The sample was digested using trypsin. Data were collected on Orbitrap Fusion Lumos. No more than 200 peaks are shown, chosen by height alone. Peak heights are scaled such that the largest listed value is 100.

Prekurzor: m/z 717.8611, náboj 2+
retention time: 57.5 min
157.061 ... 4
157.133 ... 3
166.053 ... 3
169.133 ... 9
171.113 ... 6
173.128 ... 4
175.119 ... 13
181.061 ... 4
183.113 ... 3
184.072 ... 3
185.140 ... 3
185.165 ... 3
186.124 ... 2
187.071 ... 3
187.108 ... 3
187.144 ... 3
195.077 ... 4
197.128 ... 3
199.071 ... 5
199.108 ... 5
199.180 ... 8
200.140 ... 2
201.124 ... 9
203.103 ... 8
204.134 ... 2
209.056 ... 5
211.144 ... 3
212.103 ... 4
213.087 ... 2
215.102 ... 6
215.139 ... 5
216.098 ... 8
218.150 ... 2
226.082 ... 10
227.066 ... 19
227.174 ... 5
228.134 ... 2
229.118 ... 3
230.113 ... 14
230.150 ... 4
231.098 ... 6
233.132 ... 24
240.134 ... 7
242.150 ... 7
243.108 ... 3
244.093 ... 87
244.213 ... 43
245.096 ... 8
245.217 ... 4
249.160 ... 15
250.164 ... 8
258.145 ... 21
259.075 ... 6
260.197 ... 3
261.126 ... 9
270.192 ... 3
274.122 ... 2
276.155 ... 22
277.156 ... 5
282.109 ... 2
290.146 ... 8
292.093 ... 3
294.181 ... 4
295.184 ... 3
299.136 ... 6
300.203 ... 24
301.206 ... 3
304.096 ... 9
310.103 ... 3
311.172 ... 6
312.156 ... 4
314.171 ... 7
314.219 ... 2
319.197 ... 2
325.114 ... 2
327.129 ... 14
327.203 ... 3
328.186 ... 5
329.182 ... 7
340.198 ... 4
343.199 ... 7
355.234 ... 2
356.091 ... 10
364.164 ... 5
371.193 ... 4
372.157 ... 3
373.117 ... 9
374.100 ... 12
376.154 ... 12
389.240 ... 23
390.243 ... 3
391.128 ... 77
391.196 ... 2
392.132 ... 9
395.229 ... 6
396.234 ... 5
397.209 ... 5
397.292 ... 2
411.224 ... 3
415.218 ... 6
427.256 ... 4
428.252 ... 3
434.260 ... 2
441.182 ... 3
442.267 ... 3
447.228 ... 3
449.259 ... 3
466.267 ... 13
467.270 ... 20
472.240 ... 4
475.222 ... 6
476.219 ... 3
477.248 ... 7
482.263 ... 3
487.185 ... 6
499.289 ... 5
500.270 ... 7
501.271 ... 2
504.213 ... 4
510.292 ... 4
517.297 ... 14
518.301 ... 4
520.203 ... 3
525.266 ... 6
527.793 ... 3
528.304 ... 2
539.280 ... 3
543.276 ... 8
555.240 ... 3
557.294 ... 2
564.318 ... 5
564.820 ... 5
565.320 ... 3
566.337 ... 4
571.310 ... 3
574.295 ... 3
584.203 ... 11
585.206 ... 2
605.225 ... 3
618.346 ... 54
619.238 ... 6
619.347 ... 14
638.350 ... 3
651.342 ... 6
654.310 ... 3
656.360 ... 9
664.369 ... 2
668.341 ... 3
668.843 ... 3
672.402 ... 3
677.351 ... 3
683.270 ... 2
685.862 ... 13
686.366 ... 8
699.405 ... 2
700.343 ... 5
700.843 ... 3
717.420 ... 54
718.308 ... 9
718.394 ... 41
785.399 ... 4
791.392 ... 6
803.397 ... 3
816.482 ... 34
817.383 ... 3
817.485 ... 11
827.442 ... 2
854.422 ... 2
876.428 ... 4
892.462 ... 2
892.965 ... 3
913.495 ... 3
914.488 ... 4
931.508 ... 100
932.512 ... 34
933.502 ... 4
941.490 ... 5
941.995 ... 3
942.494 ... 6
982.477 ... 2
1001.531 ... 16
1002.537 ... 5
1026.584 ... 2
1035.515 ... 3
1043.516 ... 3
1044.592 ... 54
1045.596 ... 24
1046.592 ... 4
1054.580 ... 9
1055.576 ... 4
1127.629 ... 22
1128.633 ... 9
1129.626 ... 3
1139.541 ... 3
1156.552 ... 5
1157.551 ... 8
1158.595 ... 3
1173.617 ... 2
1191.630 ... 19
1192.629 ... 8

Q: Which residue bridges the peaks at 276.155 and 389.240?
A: The two peaks differ by 113.085; this matches leucine or isoleucine (L/I), residue mass 113.084.

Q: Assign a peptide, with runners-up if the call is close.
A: DQM[+15.9949]IDVVTQIEK - 0.99

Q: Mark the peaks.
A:
- 173.128: internal-VT-CO
- 183.113: internal-VT-H2O
- 187.108: internal-DV-CO
- 201.124: internal-VT
- 212.103: internal-TQ-H2O
- 215.102: internal-DV
- 216.098: a2
- 226.082: b2-H2O
- 227.066: b2-NH3
- 229.118: internal-ID
- 230.113: internal-TQ
- 233.132: internal-M[+15.9949]I-CO
- 242.150: internal-QI
- 244.093: b2
- 245.096: b2 13C
- 258.145: y2-H2O
- 261.126: internal-M[+15.9949]I
- 276.155: y2
- 277.156: y2 13C
- 311.172: internal-VTQ-H2O
- 314.171: internal-DVV
- 327.129: b3-CH4SO
- 328.186: internal-IDV
- 329.182: internal-VTQ
- 343.199: internal-TQI
- 371.193: internal-QIE
- 373.117: b3-H2O
- 374.100: b3-NH3
- 376.154: internal-M[+15.9949]ID
- 389.240: y3
- 390.243: y3 13C
- 391.128: b3
- 392.132: b3 13C
- 415.218: internal-DVVT
- 427.256: internal-IDVV
- 428.252: internal-VVTQ
- 442.267: internal-VTQI
- 472.240: internal-TQIE
- 475.222: internal-M[+15.9949]IDV
- 476.219: a4
- 487.185: b4-NH3
- 499.289: y4-H2O
- 500.270: y4-NH3
- 501.271: y4-NH3 13C
- 504.213: b4
- 517.297: y4
- 518.301: y4 13C
- 555.240: b5-CH4SO
- 618.346: y5
- 619.238: b5
- 619.347: y5 13C
- 651.342: y11-H2O^2+
- 654.310: b6-CH4SO
- 685.862: prec-CH4SO^2+
- 686.366: prec-CH4SO^2+ 13C
- 699.405: y6-H2O
- 816.482: y7
- 817.383: b7
- 817.485: y7 13C
- 854.422: b8-CH4SO
- 913.495: y8-H2O
- 914.488: y8-NH3
- 931.508: y8
- 932.512: y8 13C
- 1026.584: y9-H2O
- 1044.592: y9
- 1045.596: y9 13C
- 1046.592: y9 13C2
- 1127.629: y10-CH4SO
- 1128.633: y10-CH4SO 13C
- 1173.617: y10-H2O
- 1191.630: y10
- 1192.629: y10 13C

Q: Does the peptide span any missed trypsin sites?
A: No.